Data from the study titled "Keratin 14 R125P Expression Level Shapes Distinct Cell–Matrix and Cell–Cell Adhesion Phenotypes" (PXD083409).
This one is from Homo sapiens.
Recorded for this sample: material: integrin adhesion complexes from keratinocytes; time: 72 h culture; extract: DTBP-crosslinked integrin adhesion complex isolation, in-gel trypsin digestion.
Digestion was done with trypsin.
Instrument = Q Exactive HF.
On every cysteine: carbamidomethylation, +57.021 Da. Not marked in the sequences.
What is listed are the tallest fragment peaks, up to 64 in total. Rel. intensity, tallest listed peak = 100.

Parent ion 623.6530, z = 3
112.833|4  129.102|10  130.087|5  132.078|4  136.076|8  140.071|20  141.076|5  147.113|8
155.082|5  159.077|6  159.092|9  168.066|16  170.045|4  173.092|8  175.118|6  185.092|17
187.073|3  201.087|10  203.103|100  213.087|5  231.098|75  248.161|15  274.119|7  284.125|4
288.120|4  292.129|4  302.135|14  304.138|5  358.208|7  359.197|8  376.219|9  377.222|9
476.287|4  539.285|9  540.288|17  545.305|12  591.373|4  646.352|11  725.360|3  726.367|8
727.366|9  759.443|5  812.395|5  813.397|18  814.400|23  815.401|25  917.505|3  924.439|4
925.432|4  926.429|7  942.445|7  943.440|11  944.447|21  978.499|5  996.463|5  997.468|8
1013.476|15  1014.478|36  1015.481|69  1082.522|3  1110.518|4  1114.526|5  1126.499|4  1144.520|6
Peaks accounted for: 545.305 -> y5 | 646.352 -> y6 | 175.118 -> y1 | 759.443 -> y7 | 1110.518 -> b12 | 917.505 -> y9 | 1082.522 -> a12
Assignment: SGGSR(+14.02)SFSTASAITPSVSR
Conf.: very low, 25%
Next best: something unlisted (moderate, 75%)